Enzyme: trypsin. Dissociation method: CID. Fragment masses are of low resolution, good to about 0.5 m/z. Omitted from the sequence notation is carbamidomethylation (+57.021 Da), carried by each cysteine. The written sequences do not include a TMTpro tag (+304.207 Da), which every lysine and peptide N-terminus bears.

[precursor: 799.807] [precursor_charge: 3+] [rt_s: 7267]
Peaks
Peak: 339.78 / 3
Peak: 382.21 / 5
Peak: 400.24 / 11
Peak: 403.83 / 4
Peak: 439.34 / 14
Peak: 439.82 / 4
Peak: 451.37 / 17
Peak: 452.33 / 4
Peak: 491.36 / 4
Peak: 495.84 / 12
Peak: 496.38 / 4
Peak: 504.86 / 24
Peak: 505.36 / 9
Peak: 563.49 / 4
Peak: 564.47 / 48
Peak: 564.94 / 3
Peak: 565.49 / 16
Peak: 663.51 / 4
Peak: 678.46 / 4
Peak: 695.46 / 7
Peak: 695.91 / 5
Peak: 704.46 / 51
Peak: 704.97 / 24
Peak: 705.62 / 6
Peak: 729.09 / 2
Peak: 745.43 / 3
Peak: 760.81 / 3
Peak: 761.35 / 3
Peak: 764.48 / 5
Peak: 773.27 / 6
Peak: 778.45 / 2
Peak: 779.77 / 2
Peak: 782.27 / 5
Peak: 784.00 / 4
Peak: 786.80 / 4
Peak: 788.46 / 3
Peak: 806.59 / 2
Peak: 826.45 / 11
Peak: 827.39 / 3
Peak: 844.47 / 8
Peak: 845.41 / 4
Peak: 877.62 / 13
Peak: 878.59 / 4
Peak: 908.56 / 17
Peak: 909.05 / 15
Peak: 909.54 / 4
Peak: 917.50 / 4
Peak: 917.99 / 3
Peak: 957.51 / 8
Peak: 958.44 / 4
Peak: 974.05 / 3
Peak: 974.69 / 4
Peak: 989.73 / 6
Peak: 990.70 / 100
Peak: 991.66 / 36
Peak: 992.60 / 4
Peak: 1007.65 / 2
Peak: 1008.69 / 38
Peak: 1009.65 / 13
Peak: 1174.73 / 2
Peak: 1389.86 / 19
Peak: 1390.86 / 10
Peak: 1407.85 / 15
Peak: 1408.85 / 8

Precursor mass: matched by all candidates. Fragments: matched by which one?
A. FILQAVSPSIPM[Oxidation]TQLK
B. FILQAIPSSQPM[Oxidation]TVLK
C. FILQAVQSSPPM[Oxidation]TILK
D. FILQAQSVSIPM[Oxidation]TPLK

The answer is FILQAIPSSQPM[Oxidation]TVLK, option B. Matched b and y ion counts: 10 for A, 18 for B, 11 for C and 12 for D.

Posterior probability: 0.99
Peaks accounted for:
- 451.37: y1+
- 564.47: y2+
- 663.51: y3+
- 764.48: y4+
- 1008.69: y6+
- 504.86: y6++
- 1407.85: y10+
- 704.46: y10++
- 678.46: b3+
- 806.59: b4+
- 877.62: b5+
- 439.34: b5++
- 990.70: b6+
- 1174.73: b8+
- 1389.86: b10+
- 495.84: b6++ or y6-H2O++
- 878.59: b5+ M+1
- 991.66: b6+ M+1
- 1009.65: y6+ M+1
- 1390.86: b10+ M+1
- 1408.85: y10+ M+1